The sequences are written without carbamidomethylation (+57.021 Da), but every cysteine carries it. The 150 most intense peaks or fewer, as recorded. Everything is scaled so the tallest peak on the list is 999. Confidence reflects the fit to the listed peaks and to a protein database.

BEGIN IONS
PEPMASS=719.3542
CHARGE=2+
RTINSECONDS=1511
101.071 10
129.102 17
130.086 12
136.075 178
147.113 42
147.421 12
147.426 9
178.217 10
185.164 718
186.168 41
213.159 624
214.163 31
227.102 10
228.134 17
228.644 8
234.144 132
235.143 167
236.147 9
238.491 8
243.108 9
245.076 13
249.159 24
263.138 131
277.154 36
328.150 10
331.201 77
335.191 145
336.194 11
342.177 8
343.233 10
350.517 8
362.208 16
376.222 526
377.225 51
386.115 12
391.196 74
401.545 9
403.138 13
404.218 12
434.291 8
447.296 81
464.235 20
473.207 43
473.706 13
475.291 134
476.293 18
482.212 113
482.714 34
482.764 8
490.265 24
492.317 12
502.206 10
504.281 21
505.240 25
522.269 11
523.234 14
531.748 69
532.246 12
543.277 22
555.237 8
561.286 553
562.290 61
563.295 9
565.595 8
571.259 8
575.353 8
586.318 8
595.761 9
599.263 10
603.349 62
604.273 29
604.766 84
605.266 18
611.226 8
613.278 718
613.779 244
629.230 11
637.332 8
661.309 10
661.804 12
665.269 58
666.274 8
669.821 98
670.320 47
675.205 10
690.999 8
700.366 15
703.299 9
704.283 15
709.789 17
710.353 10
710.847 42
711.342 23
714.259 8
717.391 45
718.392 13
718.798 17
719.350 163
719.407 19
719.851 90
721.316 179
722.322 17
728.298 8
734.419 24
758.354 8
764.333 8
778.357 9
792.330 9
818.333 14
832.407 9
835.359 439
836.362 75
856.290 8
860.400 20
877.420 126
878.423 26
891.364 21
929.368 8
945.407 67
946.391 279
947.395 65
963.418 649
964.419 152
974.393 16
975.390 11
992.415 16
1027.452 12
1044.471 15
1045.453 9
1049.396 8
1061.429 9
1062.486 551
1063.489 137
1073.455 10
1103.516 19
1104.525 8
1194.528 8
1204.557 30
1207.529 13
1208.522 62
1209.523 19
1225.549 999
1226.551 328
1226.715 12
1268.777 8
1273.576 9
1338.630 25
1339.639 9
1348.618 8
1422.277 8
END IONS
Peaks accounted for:
147.113  y1 +K
234.144  y2 +S
335.191  y3 +T
464.235  y4 +E
561.286  y5 +P
721.316  y6 +C
835.359  y7 +N
963.418  y8 +Q
482.212  y8 2+
1062.486  y9 +V
531.748  y9 2+
1225.549  y10 +Y
613.278  y10 2+
1338.630  y11 +I
669.821  y11 2+
213.159  b2 +VI
376.222  b3 +Y
475.291  b4 +V
603.349  b5 +Q
717.391  b6 +N
877.420  b7 +C
1103.516  b9 +PE
1204.557  b10 +T
129.102  y1-H2O
130.086  y1-NH3
543.277  y5-H2O
703.299  y6-H2O
818.333  y7-NH3
945.407  y8-H2O
946.391  y8-NH3
473.207  y8-H2O 2+
1044.471  y9-H2O
1045.453  y9-NH3
523.234  y9-NH3 2+
1207.529  y10-H2O
1208.522  y10-NH3
604.273  y10-H2O 2+
604.766  y10-NH3 2+
661.309  y11-NH3 2+
586.318  b5-NH3
700.366  b6-NH3
860.400  b7-NH3
1273.576  b11-H2O
185.164  a2
447.296  a4
575.353  a5
710.353  precursor-H2O 2+
710.847  precursor-NH3 2+
719.350  precursor 2+
227.102  int(PE)
228.134  int(VQ)
235.143  int(YV-CO)
243.108  int(QN)
249.159  int(IY-CO)
263.138  int(YV)
277.154  int(IY)
328.150  int(PET)
342.177  int(VQN)
391.196  int(YVQ)
403.138  int(QNC)
502.206  int(VQNC)
504.281  int(IYVQ)
505.240  int(YVQN)
101.071  immonium Q
136.075  immonium Y
186.168  a2 iso1
214.163  b2 iso1
236.147  int(YV-CO) iso1
336.194  y3 iso1
377.225  b3 iso1
473.706  y8-H2O 2+ iso1
476.293  b4 iso1
482.714  y8 2+ iso1
532.246  y9 2+ iso1
562.290  y5 iso1
563.295  y5 iso2
605.266  y10-NH3 2+ iso1
613.779  y10 2+ iso1
661.804  y11-NH3 2+ iso1
670.320  y11 2+ iso1
711.342  precursor-NH3 2+ iso1
718.392  b6 iso1
719.851  precursor 2+ iso1
722.322  y6 iso1
836.362  y7 iso1
878.423  b7 iso1
947.395  y8-NH3 iso1
964.419  y8 iso1
1063.489  y9 iso1
1104.525  b9 iso1
1209.523  y10-NH3 iso1
1226.551  y10 iso1
1339.639  y11 iso1
Top hit: VIYVQNCPETSK
P(correct): 0.99
Runners-up: nothing close
Modified residues: only the fixed ones
Molecular formula: C62H100N16O21S
Calculated monoisotopic mass: 1436.6970 Da
Cleavages seen: 11 of 11
Neutral mass: 1436.694 Da
Stretches of unproven order: none

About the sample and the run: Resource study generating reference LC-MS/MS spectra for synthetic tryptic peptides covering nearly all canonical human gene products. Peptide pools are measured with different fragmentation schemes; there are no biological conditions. Conditions of this sample: run type: standard. Fragmentation technique: HCD. These are synthetic peptides, not a digest.